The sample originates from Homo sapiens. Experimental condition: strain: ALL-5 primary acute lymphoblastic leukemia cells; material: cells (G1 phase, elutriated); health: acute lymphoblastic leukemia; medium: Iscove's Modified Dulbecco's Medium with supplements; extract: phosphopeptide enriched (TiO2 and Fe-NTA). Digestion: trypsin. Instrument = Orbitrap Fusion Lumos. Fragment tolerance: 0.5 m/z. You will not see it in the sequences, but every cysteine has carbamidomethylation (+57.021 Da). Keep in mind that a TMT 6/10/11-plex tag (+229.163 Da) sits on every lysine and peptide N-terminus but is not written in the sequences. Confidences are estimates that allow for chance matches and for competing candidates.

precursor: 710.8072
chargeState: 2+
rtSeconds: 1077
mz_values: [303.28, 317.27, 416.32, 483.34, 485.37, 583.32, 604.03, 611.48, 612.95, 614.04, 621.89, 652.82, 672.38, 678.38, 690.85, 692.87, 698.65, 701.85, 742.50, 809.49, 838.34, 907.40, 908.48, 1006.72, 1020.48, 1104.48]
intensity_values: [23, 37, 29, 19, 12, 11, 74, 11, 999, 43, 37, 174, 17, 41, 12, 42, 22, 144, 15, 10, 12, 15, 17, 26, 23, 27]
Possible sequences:
1. SPS[+79.9663]QES[+79.9663]IGAR, 0.90
2. S[+79.9663]PSQES[+79.9663]IGAR, 0.05
Modifications: phosphorylation on S3 and phosphorylation on S6; Molecular formula: C49[13C]4H92N15[15N]O25P2; Calculated mass: 1419.5999 Da; Error: -0.1 ppm; Matched intensity: 19%; Cleavages seen: 3 of 9; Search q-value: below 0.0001; Observed mass: 1419.600 Da; Order taken from the database: P2-S6, G8-R10
Interpreted peaks (first sequence):
701.85: precursor-H2O++
317.27: b1
416.32: y4
1104.48: y9
1020.48: b7-H3PO4
303.28: y3
483.34: b3-H3PO4
907.40: b6-H3PO4
742.50: y7-H3PO4
485.37: y5-H3PO4
611.48: b4-H3PO4